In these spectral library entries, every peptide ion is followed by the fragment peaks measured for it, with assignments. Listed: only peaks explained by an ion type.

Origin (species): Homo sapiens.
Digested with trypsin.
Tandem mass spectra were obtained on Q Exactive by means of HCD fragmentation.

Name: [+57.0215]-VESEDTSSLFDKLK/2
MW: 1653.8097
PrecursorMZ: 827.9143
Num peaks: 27
120.0808 9 imm(F)
129.1025 100 a1
130.0863 3 y1-NH3
147.1130 7 y1
157.0978 1 b1
171.0760 1 int. TS-H2O
173.1283 2 int. SL-CO
189.0875 1 int. TS
201.1238 7 int. SL
217.0820 3 int. ES
244.1296 7 int. DK
258.1452 38 a2
260.1971 3 y2
286.1401 16 b2
373.1740 6 b3
388.2941 11 y3
391.2005 3 int. FDK
503.3175 7 y4
650.3894 11 y5
718.2872 2 b6
763.4719 2 y6
850.5056 3 y7
937.5350 8 y8
1038.5765 4 y9
1153.6051 6 y10
1369.6919 18 y12
1498.7120 3 y13
Chance of being right: 85%

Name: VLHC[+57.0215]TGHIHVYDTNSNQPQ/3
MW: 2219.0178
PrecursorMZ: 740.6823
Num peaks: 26
185.1654 4 a2
202.0828 4 int. NS
223.1558 5 int. LH-CO
226.1189 6 y2-H2O
227.1028 10 y2-NH3
237.1351 4 int. HV
244.1296 100 y2
251.1510 9 int. LH
298.0984 6 int. HC[+57.0215]
350.2193 23 b3
354.1778 5 y3-H2O
456.1674 2 int. HC[+57.0215]TG
510.2492 4 b4
528.2643 17 b9^2
577.7944 5 b10^2
668.3249 6 b6
716.8436 8 b12^2
777.3819 10 a7
805.3773 16 b7
824.3917 2 b14^2
824.8902 5 b14^2 13C
890.4666 5 a8
918.4648 12 b8
1055.5251 13 b9
1154.5851 6 b10
1155.5967 6 b10 13C
Chance of being right: 99%